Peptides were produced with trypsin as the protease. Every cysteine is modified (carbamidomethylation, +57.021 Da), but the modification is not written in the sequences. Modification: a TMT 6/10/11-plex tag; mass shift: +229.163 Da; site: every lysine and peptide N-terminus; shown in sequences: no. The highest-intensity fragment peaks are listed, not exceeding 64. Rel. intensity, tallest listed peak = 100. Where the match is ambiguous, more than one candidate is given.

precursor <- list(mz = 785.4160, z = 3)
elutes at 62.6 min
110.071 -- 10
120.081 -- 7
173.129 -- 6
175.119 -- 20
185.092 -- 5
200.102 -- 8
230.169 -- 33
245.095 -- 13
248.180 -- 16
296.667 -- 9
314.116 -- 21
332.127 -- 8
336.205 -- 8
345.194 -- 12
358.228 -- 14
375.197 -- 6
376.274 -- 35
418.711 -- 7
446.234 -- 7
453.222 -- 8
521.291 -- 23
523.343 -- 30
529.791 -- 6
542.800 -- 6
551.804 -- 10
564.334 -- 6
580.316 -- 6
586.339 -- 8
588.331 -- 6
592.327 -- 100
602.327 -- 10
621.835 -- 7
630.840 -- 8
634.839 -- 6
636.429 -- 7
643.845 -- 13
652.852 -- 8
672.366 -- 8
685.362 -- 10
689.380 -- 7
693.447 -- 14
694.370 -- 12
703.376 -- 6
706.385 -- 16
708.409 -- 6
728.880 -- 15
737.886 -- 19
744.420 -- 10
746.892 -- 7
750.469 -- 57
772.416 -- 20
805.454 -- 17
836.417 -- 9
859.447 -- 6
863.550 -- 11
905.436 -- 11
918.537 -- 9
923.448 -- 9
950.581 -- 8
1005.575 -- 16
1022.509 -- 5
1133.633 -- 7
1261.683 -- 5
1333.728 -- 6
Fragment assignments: 175.12 = y1, 375.20 = y3, 446.23 = y4, 706.39 = y6, 805.45 = y7, 918.54 = y8, 1005.58 = y9, 1133.63 = y10, 1261.68 = y11, 358.23 = b1, 521.29 = b2, 592.33 = b3, 689.38 = b4, 836.42 = b5, 923.45 = b6, 1022.51 = b7, 772.42 = b5-CH4SO, 859.45 = b6-CH4SO, 905.44 = b6-H2O, 564.33 = a3, 314.12 = PM(+15.99)S-H2O internal, 332.13 = PM(+15.99)S internal, 120.08 = immonium F, 230.17 = tag ion
Peptide matches:
* QYAPM(+15.99)SVAQQSLVLFAAER, very high
Modifications: oxidation on M5
Chemical formula: C102[13C]4H169N26[15N]O31S
Precursor error: -1.8 ppm
Intensity explained: 45%
Cleavages seen: 16 of 18
Observed mass: 2353.226 Da
Another precursor seems to contribute: GIRDATSATTTTSLGGLFK, 3+, precursor 785.78. Ions: 376.27 = y1, 523.34 = y2, 636.43 = y3, 693.45 = y4, 750.47 = y5, 863.55 = y6, 950.58 = y7